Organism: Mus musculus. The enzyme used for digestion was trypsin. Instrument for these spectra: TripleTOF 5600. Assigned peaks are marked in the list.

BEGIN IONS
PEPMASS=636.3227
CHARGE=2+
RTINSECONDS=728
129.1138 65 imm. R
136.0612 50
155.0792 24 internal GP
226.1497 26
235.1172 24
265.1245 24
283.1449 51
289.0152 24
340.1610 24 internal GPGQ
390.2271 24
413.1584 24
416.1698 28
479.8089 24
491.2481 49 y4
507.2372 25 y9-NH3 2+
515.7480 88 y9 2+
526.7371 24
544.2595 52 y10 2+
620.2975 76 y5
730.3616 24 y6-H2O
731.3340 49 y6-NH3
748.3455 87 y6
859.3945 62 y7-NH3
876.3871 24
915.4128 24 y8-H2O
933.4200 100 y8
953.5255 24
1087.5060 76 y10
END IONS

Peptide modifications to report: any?
No reportable modification.

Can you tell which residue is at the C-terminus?
The residue is arginine (R).

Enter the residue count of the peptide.
12 amino acid residues.

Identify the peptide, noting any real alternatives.
LAGPGQQETSQR (confident, 99%)

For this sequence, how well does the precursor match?
With a calculated m/z of 636.3206, the error comes to +3.4 ppm.

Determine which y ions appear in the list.
y4, y5, y6, y8, y9 and y10.